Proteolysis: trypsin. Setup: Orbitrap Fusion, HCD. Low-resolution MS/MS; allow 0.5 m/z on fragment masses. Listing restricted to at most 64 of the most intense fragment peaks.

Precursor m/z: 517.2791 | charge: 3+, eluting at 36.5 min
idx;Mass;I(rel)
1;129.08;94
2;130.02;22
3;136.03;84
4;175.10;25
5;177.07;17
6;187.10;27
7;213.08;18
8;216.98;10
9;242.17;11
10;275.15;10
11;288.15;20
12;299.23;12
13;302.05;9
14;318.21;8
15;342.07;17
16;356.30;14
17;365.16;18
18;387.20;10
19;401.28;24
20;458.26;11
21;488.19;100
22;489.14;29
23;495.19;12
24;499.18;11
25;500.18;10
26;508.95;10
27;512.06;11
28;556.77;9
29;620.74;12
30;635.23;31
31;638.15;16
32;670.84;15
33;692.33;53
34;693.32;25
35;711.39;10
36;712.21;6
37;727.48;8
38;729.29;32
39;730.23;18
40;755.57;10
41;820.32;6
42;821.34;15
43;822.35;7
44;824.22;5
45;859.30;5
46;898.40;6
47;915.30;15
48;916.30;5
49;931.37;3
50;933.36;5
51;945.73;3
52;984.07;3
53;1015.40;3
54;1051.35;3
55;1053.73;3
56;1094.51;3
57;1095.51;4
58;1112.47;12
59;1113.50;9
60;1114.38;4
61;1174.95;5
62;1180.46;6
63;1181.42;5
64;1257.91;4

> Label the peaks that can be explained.
175.10 is y1 +R | 288.15 is y2 +L | 401.28 is y3 +L | 488.19 is y4 +S | 635.23 is y5 +F | 318.21 is y5^2+ | 692.33 is y6 +G | 821.34 is y7 +E | 1051.35 is y9 +DD | 1180.46 is y10 +E | 711.39 is y12^2+ +LK | 242.17 is b2 +KL | 499.18 is b4 +KE | 729.29 is b6 +DD | 365.16 is b6^2+ | 915.30 is b8 +EG | 458.26 is b8^2+ | 356.30 is b6-H2O^2+ | 898.40 is b8-NH3 | 489.14 is y4 M+1 | 693.32 is y6 M+1 | 730.23 is b6 M+1 | 822.35 is y7 M+1 | 916.30 is b8 M+1 | 1181.42 is y10 M+1

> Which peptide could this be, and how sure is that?
KLKEDDEGFSLLR
Confidence: 0.99

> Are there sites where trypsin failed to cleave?
Missed after K1 and K3; count 2.

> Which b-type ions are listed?
b2, b4, b6 and b8.